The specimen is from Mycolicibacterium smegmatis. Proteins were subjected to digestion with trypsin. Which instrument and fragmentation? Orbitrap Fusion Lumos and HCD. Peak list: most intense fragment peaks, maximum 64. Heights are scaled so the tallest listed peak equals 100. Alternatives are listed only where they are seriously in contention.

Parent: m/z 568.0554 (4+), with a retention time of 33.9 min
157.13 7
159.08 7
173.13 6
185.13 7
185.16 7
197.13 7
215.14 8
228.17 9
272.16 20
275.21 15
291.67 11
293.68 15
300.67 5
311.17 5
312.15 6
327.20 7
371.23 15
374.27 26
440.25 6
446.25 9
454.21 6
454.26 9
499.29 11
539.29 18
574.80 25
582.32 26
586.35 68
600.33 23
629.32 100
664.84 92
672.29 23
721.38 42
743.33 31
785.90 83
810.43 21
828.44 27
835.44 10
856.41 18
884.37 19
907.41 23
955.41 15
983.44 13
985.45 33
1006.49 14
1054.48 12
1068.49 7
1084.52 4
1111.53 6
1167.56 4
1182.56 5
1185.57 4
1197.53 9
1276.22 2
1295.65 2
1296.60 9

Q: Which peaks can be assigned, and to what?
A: 157.13 internal-IA-28 | 159.08 b2 | 185.13 internal-IA | 228.17 internal-VK | 272.16 b3 | 275.21 y2 | 293.68 y5^2+ | 312.15 internal-PDV | 371.23 b4 | 374.27 y3 | 440.25 internal-PDVK | 499.29 b5 | 582.32 b6-18 | 586.35 y5 | 600.33 b6 | 629.32 y11^2+ | 664.84 y12^2+ | 721.38 y13^2+ | 785.90 y14^2+ | 810.43 b8-18 | 828.44 b8 | 835.44 y15^2+ | 1084.52 y9-17

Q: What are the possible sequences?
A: TGLVQTVEIAGVDREDPDVKK (prob. 99%)

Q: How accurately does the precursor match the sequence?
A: The theoretical value, m/z 568.0563, yields a relative error of -1.6 ppm.

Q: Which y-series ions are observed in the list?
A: y2, y3, y5, y11, y12, y13, y14 and y15.

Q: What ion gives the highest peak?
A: The identity of the m/z 629.32 peak is y11^2+: the last 11 residues (GVDREDPDVKK), charge 2+.